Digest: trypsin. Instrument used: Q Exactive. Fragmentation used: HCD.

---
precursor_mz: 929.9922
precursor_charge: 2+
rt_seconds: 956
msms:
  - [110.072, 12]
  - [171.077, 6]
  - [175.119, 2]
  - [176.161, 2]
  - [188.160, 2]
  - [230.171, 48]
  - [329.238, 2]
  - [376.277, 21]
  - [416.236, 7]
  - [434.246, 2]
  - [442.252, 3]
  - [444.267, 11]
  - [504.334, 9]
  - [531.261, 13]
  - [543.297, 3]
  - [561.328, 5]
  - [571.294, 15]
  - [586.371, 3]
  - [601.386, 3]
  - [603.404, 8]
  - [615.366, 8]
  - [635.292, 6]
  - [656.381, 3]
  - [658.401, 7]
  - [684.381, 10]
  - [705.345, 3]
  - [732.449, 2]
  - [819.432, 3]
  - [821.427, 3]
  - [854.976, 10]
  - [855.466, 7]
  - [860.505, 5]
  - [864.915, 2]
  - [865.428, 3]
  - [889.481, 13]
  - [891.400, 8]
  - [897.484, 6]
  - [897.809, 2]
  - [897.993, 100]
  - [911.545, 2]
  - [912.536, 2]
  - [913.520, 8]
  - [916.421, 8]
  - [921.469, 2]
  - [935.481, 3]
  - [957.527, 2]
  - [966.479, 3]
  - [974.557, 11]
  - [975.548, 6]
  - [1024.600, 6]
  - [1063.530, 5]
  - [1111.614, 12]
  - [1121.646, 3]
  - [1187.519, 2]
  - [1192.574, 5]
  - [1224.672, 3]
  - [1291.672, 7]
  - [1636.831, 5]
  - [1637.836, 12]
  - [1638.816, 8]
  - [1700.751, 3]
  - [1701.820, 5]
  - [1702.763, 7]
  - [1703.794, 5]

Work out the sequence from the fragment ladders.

From precursor m/z 929.9922 and charge 2+, the neutral mass comes to 1857.970 Da.

Reading the y ions from the C-terminus, with water plus a proton (19.018) as the start:
y1 376.277: +357.259 = K(+229.16)
y2 504.334: +128.057 = Q
y3 603.404: +99.070 = V
y4 732.449: +129.045 = E
y5 860.505: +128.056 = Q
y6 974.557: +114.052 = N
y7 1111.614: +137.057 = H
What remains between the final y ion and the whole peptide (MH+)? 747.36 = an unread stretch

Together the steps give [747.36 Da]HNQEVQK[TMT6plex], with each open stretch written as its mass.

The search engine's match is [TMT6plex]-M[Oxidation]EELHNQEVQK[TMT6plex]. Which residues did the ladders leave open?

747.36 = [TMT6plex]-M[Oxidation]EEL (calculated 747.368)
Peptide mass: 1857.966 Da (calculated).

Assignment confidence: 99%
Peak identities: 110.07 [imm. H], 230.17 [whole tag], 376.28 [y1], 442.25 [b2-CH4SO], 504.33 [y2], 571.29 [b3-CH4SO], 586.37 [y3-NH3], 603.40 [y3], 635.29 [b3], 684.38 [b4-CH4SO], 732.45 [y4], 860.51 [y5], 897.99 [prec-CH4SO²⁺], 921.47 [prec-NH3²⁺], 935.48 [b6-CH4SO], 957.53 [y6-NH3], 974.56 [y6], 1111.61 [y7], 1192.57 [b8-CH4SO], 1224.67 [y8]